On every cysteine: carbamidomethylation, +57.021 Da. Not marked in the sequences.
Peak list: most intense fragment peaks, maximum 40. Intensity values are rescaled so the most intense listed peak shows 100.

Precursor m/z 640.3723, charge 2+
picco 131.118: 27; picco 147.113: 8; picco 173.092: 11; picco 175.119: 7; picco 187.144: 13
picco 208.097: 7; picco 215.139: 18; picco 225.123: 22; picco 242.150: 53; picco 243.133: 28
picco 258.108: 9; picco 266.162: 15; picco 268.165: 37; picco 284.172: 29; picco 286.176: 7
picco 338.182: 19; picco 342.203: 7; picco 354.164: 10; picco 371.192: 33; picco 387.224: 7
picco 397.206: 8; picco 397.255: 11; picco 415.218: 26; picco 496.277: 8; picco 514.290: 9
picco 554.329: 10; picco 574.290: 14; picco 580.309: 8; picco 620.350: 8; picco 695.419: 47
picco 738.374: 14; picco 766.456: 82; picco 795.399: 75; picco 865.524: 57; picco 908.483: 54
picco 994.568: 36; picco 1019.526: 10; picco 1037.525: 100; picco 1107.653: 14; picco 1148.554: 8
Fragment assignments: y(1) (147.11) | y(2) (284.17) | y(3) (397.26) | y(6) (695.42) | y(7) (766.46) | y(8) (865.52) | y(9) (994.57) | y(10) (1107.65) | y(10)^2 (554.33) | b(2) (173.09) | b(3) (286.18) | b(4) (415.22) | b(5) (514.29) | y(2)-H2O (266.16) | b(3)-H2O (268.17) | b(4)-H2O (397.21) | b(5)-H2O (496.28) | a(4) (387.22) | int TL-CO (187.14) | int TL (215.14) | int LE-H2O (225.12) | int LE (243.13) | int LEV (342.20)
Candidates, best first: {"ATLEVAGQLIHK": "near certain"}
PTMs: none; Calculated mass: 1278.7296 Da; Bond coverage: 8 of 11; Source protein: Intercellular adhesion molecule 1 (ICAM1, P05362); Neutral mass: 1278.730 Da
Further peaks fit a co-eluting peptide: LQELGGTLEYR (2+, m/z 639.84): y(1) (175.12) | b(2) (242.15) | y(2) (338.18) | b(3) (371.19) | y(4) (580.31) | y(6) (738.37) | y(7) (795.40) | y(8) (908.48) | y(9) (1037.53)

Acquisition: Material from Homo sapiens was analysed. Ion dissociation was performed by HCD.